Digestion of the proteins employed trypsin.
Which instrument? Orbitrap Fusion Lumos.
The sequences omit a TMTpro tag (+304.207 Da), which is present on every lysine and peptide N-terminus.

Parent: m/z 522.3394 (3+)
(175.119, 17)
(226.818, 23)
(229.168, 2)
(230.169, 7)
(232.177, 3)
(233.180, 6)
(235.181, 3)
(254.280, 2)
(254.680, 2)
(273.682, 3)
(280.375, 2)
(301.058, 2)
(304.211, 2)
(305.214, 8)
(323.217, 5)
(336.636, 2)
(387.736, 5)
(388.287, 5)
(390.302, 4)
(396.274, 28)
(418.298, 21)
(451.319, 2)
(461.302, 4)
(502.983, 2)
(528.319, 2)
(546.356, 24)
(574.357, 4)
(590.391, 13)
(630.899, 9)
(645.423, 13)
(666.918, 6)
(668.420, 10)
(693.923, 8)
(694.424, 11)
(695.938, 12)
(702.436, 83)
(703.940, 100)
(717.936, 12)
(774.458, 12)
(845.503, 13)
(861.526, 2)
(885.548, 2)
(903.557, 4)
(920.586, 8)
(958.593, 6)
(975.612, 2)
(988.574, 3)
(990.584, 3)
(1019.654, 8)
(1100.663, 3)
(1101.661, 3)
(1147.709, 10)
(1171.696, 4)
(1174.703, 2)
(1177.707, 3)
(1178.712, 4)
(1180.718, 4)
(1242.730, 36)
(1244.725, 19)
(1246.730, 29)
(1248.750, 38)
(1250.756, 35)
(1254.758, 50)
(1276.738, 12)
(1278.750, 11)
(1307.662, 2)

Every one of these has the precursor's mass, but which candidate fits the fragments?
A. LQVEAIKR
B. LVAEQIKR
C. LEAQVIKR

Answer: A
Matched b and y ions stand at 14 for A, 8 for B and 8 for C.

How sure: very strong, 99%
Annotation: {"175.119": "y1", "304.211": "y2(2+)", "305.214": "cleaved tag", "390.302": "a1", "396.274": "y4(2+)", "418.298": "b1", "546.356": "b2", "574.357": "y7(2+)", "590.391": "y2-NH3", "645.423": "b3", "695.938": "b7(2+)", "774.458": "b4", "845.503": "b5", "903.557": "y5-NH3", "920.586": "y5", "958.593": "b6", "1019.654": "y6", "1147.709": "y7"}